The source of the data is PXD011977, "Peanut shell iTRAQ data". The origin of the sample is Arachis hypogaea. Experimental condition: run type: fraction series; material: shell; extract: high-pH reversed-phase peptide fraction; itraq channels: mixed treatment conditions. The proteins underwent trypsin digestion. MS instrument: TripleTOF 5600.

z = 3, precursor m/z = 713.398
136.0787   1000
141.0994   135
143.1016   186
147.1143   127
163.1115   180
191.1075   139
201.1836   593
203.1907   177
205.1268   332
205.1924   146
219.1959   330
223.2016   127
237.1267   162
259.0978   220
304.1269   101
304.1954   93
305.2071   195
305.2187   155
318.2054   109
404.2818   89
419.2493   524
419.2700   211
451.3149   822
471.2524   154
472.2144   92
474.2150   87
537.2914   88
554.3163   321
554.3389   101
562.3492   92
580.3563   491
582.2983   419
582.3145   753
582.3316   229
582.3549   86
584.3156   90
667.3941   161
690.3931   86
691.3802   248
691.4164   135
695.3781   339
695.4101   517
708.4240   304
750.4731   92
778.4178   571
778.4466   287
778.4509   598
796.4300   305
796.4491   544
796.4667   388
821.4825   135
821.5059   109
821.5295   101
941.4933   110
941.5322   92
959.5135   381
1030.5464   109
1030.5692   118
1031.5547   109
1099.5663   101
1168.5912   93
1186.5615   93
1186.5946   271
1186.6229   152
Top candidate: (itraq8)-NYITYASSLLQEK(itraq8) [99%]
Formula: C83[13C]14H156N22[15N]2O29
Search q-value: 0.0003
Order not fixed by the main ion series: S7-L9
What each peak is:
136.0787   1000 ?
141.0994   135 ?
143.1016   186 ?
147.1143   127 ?
163.1115   180 ?
191.1075   139 ?
201.1836   593 ?
203.1907   177 ?
205.1268   332 ?
205.1924   146 ?
219.1959   330 ?
223.2016   127 ?
237.1267   162 ?
259.0978   220 ?
304.1269   101 ?
304.1954   93 ?
305.2071   195 ?
305.2187   155 ?
318.2054   109 ?
404.2818   89 ?
419.2493   524 b1
419.2700   211 ?
451.3149   822 y1
471.2524   154 ?
472.2144   92 ?
474.2150   87 ?
537.2914   88 ?
554.3163   321 a2
554.3389   101 ?
562.3492   92 y2-H2O
580.3563   491 y2
582.2983   419 ?
582.3145   753 b2
582.3316   229 ?
582.3549   86 ?
584.3156   90 ?
667.3941   161 ?
690.3931   86 ?
691.3802   248 y3-NH3
691.4164   135 ?
695.3781   339 ?
695.4101   517 b3
708.4240   304 y3
750.4731   92 ?
778.4178   571 ?
778.4466   287 b4-H2O
778.4509   598 ?
796.4300   305 ?
796.4491   544 b4
796.4667   388 ?
821.4825   135 ?
821.5059   109 y4
821.5295   101 ?
941.4933   110 b5-H2O
941.5322   92 ?
959.5135   381 b5
1030.5464   109 b6
1030.5692   118 ?
1031.5547   109 b6 M+1
1099.5663   101 b7-H2O
1168.5912   93 ?
1186.5615   93 ?
1186.5946   271 b8-H2O
1186.6229   152 ?